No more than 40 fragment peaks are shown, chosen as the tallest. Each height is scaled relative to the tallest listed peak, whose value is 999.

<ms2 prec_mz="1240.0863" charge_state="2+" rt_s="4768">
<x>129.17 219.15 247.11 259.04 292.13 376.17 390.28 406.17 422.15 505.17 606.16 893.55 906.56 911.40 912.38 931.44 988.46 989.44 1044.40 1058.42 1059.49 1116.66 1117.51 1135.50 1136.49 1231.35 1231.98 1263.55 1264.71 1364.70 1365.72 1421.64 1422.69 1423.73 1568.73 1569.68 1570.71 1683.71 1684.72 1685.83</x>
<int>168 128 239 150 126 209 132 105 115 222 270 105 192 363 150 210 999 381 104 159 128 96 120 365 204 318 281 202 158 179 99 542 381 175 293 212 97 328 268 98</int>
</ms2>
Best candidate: VFEEYKDFGTQFGPVECLNTR
Probability correct: 99%
PTMs: none
Chemical formula: C112H163N27O35S
Precursor error: +2.2 ppm
Protein match: Pyruvate carboxylase (pc.L, A0A974D4L2)
Residues: 1015-1035
Precursor neutral mass: 2478.158 Da
Annotated peaks:
988.46,y(9)
1421.64,y(13)
989.44,y(9) M+1
1422.69,y(13) M+1
1135.50,y(10)
911.40,b(7)
1683.71,y(15)
1231.35,prec-H2O(2+)
1568.73,y(14)
606.16,y(5)
1684.72,y(15) M+1
247.11,b(2)
505.17,b(4)
1569.68,y(14) M+1
931.44,y(8)
376.17,b(3)
1136.49,y(10) M+1
1263.55,y(11)
906.56,y(16)(2+)
1364.70,y(12)
1058.42,b(8)
1264.71,y(11) M+1
912.38,b(7) M+1
259.04,y(2)-NH3
390.28,y(3)
1059.49,b(8) M+1
219.15,a(2)
1117.51,y(10)-H2O or y(19)(2+)
1365.72,y(12) M+1

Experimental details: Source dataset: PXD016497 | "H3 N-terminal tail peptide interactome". The biological source of the sample is Xenopus laevis. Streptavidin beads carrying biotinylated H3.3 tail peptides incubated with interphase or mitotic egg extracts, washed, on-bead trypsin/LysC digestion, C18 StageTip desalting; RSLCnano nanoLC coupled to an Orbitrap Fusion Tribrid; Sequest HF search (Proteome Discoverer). The digestion used trypsin. Precursor fragmentation: HCD. MS2 resolution: low (0.5 m/z tolerance).